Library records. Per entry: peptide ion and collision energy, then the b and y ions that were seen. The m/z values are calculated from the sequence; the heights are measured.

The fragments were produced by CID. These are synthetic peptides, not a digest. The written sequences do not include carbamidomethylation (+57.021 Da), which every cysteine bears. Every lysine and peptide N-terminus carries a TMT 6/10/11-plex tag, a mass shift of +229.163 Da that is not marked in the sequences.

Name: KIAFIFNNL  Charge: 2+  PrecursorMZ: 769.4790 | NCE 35
459.8125	10	b4++
507.2562	2	y4
516.3545	16	b5++
587.4281	5	b1
589.8887	14	b6++
620.3402	1	y5
646.9102	33	b7++
700.5121	5	b2
703.9316	100	b8++
918.6177	8	b4
1031.7018	14	b5
1178.7701	7	b6
1292.8131	2	b7

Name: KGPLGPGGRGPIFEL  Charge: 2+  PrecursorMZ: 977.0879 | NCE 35
408.2129	1	y3
533.3447	1	b7++
561.8554	2	b8++
587.4281	30	b1
618.3497	9	y5
639.9059	13	b9++
644.4496	11	b2
655.3668	1	y13++
668.4167	5	b10++
675.3712	2	y6
716.9431	3	b11++
741.5023	2	b3
773.4851	16	b12++
831.4723	3	y7
847.0193	22	b13++
854.5864	22	b4
888.4938	9	y8
911.6078	100	b5
945.5153	9	y9
1042.5680	15	y10
1065.6821	4	b7
1099.5895	23	y11
1122.7035	4	b8
1212.6736	2	y12
1278.8047	6	b9
1309.7263	14	y13
1366.7478	42	y14

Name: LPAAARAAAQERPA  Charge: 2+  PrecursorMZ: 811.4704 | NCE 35
343.2088	10	y3
440.3070	1	b2
472.2514	2	y4
511.3441	2	b3
520.7834	1	y10++
556.3020	1	y11++
575.8483	5	b10++
582.3813	4	b4
600.3100	3	y5
640.3469	14	y13++
653.4184	8	b5
671.3471	4	y6
718.4202	100	b12++
742.3842	7	y7
766.9466	20	b13++
880.5566	2	b7
951.5937	2	b8
969.5225	2	y9
1022.6309	5	b9
1040.5596	2	y10
1150.6895	5	b10
1279.7321	21	b11

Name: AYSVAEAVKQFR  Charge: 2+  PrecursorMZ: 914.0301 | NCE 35
301.2073	29	b1
322.1874	6	y2
450.2459	14	y3
464.2707	41	b2
489.3083	16	y6++
551.3027	50	b3
589.3481	1	y8++
638.8824	1	y9++
650.3711	37	b4
682.3984	10	y10++
689.4108	6	b9++
721.4082	40	b5
753.4401	14	b10++
763.9301	9	y11++
807.5038	39	y4
826.9742	50	b11++
850.4508	100	b6
906.5723	53	y5
921.4879	21	b7
977.6094	79	y6
1020.5563	29	b8
1106.6520	43	y7
1177.6891	77	y8
1276.7574	30	y9
1363.7896	51	y10
1377.8142	17	b9
1505.8728	9	b10
1526.8528	44	y11
1652.9412	33	b11

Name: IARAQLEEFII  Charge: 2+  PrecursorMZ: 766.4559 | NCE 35
343.2543	2	b1
385.2477	1	b5++
441.7898	2	b6++
506.3111	14	b7++
570.8323	66	b8++
641.4296	1	b4
644.3666	100	b9++
700.9086	73	b10++
882.5723	3	b6
1011.6149	5	b7
1140.6575	11	b8
1189.6576	4	y10
1287.7258	14	b9
1400.8099	1	b10

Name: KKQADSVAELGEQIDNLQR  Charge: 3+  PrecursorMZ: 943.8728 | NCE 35
416.2616	1	y3
472.8466	2	b2++
530.3045	31	y4
536.7727	5	y9++
572.3945	3	b4++
587.4281	3	b1
629.9080	100	b5++
645.3315	7	y5
657.8361	4	y11++
673.4240	12	b6++
722.9582	15	b7++
758.4155	19	y6
822.9980	46	b9++
843.9183	1	y15++
879.4368	33	y16++
886.4741	12	y7
908.0508	14	b11++
972.5721	14	b12++
1015.5167	4	y8
1036.6013	15	b13++
1072.7446	18	b3
1093.1434	2	b14++
1122.0951	2	y18++
1150.6569	45	b15++
1185.6222	13	y10
1207.6783	5	b16++
1258.8086	5	b5
1264.2203	7	b17++
1314.6648	6	y11
1328.2496	11	b18++
1385.7019	10	y12
1444.9091	1	b7
1484.7704	2	y13
1515.9462	1	b8
1571.8024	27	y14
1686.8293	2	y15